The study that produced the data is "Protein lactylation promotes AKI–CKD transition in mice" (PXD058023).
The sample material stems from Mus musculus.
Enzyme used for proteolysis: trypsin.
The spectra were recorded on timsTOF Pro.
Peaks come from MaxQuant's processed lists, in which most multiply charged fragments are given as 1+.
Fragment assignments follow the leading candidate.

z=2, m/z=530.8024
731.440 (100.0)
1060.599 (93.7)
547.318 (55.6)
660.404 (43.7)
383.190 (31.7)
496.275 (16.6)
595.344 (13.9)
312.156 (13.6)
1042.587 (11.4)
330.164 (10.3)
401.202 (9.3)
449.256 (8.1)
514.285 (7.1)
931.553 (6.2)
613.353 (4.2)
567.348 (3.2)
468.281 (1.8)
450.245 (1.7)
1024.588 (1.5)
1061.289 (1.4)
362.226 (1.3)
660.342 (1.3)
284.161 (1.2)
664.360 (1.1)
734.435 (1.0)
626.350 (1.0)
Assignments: y5 at 547.32, y6 at 660.40, y7 at 731.44, y8 at 931.55, b2 at 330.16, b3 at 401.20, b4 at 514.29, b5 at 613.35, b2-H2O at 312.16, b3-H2O at 383.19, b4-H2O at 496.28, b5-H2O at 595.34, p at 1060.60
Shortlist:
  EK(+72.02)ALVSSVR [very likely]
Mods: lactylation on K2 | Chemical formula: C45H81N13O16 | Theoretical neutral mass: 1059.5924 Da | Explained intensity: 92% | Taxon: Mus musculus | Observed mass: 1059.590 Da